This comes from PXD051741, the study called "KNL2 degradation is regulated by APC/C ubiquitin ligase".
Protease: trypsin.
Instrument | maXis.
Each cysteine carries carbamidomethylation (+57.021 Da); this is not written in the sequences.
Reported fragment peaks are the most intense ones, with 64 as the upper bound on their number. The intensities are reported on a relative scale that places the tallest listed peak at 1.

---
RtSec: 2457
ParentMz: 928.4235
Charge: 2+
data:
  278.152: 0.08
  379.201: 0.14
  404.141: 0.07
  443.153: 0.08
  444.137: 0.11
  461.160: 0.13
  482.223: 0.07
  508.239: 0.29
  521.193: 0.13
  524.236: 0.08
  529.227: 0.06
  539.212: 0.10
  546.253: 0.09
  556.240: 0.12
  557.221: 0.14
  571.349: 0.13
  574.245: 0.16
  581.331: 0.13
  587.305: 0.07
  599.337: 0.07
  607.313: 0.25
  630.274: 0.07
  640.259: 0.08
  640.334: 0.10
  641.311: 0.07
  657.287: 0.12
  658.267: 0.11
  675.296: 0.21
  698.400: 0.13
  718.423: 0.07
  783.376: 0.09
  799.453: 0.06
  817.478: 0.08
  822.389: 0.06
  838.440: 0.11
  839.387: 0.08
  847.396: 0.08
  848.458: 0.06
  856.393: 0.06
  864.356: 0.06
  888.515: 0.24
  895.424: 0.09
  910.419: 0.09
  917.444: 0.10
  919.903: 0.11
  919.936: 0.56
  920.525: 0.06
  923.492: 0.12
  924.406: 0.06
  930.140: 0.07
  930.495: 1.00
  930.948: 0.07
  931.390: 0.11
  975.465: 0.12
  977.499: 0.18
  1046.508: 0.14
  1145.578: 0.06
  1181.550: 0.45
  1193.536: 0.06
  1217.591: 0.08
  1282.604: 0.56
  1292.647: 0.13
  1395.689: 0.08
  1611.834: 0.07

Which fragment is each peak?
m/z 278.152: y2
m/z 379.201: y3
m/z 404.141: internal-SSND
m/z 443.153: b5-H2O
m/z 444.137: b5-NH3
m/z 461.160: b5
m/z 508.239: y4
m/z 546.253: a6
m/z 556.240: b6-H2O
m/z 557.221: b6-NH3
m/z 574.245: b6
m/z 607.313: y5
m/z 657.287: b7-H2O
m/z 658.267: b7-NH3
m/z 675.296: b7
m/z 847.396: y15-H2O++
m/z 848.458: y7
m/z 856.393: y15++
m/z 919.903: precursor-NH3++
m/z 977.499: y8
m/z 1181.550: y10
m/z 1282.604: y11
m/z 1395.689: y12

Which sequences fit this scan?
- GSSNDITGM(+15.99)EQIVETMK (99%)

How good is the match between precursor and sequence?
The calculated m/z comes out at 928.4242, for an error of -0.8 ppm.

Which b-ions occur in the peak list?
b5, b6 and b7.

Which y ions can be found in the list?
y2, y3, y4, y5, y7, y8, y10, y11, y12 and y15.

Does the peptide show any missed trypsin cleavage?
Zero.